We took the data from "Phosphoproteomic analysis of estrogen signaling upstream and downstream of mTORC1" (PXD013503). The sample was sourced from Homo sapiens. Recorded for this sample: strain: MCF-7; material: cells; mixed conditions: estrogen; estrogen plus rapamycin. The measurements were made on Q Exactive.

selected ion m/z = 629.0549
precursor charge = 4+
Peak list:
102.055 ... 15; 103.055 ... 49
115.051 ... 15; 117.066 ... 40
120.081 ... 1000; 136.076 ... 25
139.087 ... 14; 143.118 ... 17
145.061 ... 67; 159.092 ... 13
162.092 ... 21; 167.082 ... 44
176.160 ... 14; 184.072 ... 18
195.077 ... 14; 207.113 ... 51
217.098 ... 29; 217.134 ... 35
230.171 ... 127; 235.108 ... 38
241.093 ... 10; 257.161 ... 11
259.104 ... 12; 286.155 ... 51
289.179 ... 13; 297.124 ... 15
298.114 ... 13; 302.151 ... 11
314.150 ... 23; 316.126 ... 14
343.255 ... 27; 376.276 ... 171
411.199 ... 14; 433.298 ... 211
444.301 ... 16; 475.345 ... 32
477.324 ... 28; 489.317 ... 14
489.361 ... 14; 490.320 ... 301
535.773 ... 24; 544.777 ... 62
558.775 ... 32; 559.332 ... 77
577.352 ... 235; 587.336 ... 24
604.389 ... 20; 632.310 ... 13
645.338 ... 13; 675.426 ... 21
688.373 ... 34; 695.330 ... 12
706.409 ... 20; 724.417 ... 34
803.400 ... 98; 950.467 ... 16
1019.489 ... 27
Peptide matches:
  (+229.16)-LTDEDFS(+79.97)PFGSGGGLFSGGK(+229.16): strong, 95%
Modified residues: a TMT 6/10/11-plex tag on the N-terminus, phosphorylation on S7 and a TMT 6/10/11-plex tag on K20
Molecular formula: C104[13C]8H168N23[15N]2O38P
Mass error: -0.9 ppm
Stretches of unproven order: S7-L15
Fragment ions: 102.055 immonium E, 115.051 int. GG, 117.066 int. GS-CO, 120.081 immonium F, 145.061 int. GS, 207.113 int. FS-CO, 217.098 int. FS-H2O, 230.171 cleaved tag, 235.108 int. FS, 259.104 int. GSGG, 289.179 y4²⁺, 302.151 int. PFG, 343.255 b1, 376.276 y1, 433.298 y2, 444.301 b2, 490.320 y3, 559.332 b3, 577.352 y4, 688.373 b4, 706.409 y5-H2O, 724.417 y5, 803.400 b5, 950.467 b6, 1019.489 b7-H3PO4